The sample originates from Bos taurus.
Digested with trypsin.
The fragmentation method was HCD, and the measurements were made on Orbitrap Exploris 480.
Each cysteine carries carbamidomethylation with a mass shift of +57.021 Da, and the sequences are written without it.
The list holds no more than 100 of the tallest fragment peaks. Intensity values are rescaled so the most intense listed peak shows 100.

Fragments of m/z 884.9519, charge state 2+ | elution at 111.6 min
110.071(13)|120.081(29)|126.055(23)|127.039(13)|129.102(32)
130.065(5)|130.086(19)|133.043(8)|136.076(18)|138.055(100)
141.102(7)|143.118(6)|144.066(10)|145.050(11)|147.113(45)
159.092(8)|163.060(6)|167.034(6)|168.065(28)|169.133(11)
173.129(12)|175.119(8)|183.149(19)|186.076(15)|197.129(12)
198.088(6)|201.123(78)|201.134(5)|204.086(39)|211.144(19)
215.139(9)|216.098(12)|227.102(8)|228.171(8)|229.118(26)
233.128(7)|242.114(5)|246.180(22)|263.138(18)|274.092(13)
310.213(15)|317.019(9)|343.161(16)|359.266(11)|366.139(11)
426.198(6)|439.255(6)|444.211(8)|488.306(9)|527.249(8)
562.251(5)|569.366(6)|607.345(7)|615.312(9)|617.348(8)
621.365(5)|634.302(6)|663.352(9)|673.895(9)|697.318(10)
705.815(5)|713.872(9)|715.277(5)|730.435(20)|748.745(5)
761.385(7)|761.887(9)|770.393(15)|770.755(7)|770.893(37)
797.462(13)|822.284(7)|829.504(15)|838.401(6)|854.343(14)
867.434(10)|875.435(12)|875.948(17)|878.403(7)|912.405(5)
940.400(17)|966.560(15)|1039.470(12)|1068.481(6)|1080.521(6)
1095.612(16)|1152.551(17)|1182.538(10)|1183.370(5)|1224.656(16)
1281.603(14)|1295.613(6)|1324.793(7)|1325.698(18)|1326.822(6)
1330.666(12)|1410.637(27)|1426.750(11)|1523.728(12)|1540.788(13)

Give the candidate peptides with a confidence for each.
DINTTEEHVLEEIVK [confident, 99%]

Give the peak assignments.
110.07 is Imm-H | 129.10 is y1-H2O+ | 130.09 is y1-NH3+ | 147.11 is y1+ | 198.09 is internal-NT-H2O | 201.12 is a2+ | 216.10 is internal-NT | 228.17 is y2-H2O+ | 229.12 is b2+ | 246.18 is y2+ | 343.16 is b3+ | 359.27 is y3+ | 426.20 is b4-H2O+ | 444.21 is b4+ | 488.31 is y4+ | 527.25 is b5-H2O+ | 617.35 is y5+ | 663.35 is y11++ | 697.32 is b12-NH3++ | 705.82 is b12++ | 713.87 is y12++ | 730.44 is y6+ | 761.89 is y13-H2O++ | 770.89 is y13++ | 829.50 is y7+ | 875.95 is precursor-H2O++ | 912.41 is a8+ | 940.40 is b8+ | 966.56 is y8+ | 1039.47 is b9+ | 1095.61 is y9+ | 1152.55 is b10+ | 1224.66 is y10+ | 1281.60 is b11+ | 1325.70 is y11+ | 1410.64 is b12+ | 1426.75 is y12+ | 1523.73 is b13+ | 1540.79 is y13+

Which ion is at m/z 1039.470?
At m/z 1039.470 the ion is b9+, which denotes the first 9 residues (DINTTEEHV), charge 1+.

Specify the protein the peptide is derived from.
Acyl-CoA synthetase short-chain family member 3, mitochondrial (ACSS3, A7MB45), residues 606 to 620.